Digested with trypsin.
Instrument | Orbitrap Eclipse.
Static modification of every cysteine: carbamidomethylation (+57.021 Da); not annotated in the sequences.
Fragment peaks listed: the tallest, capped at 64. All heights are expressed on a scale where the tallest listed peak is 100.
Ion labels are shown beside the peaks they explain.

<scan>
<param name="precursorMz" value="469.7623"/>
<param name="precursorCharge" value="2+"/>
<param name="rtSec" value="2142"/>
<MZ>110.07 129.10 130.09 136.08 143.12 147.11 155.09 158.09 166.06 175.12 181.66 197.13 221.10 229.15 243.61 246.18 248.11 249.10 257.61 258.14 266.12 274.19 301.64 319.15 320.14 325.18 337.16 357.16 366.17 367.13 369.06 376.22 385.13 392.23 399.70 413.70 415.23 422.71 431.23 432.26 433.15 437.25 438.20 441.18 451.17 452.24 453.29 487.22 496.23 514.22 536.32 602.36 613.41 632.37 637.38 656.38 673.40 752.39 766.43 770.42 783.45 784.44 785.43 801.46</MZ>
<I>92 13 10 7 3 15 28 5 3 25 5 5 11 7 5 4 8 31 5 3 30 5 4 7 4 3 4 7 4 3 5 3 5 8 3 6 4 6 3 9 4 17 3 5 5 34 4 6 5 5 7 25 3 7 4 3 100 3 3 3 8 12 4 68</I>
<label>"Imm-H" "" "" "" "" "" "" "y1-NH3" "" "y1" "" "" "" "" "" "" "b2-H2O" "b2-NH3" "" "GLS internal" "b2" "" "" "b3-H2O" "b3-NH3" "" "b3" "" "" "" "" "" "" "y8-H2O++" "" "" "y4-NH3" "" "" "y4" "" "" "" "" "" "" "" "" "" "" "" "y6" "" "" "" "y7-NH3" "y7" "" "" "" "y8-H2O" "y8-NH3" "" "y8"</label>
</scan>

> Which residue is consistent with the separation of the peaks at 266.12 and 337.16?
Between the peaks lies a gap of 71.04, matching alanine (A), for which the residue mass is 71.04.

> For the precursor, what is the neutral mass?
937.510 Da. Working: subtract the proton mass 1.00728 from the m/z, then multiply by 2.

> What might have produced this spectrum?
HQAGLSGLR
Certainty: very high, 99%

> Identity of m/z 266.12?
m/z 266.12 is labelled b2, which refers to the first 2 residues (HQ), charge 1+.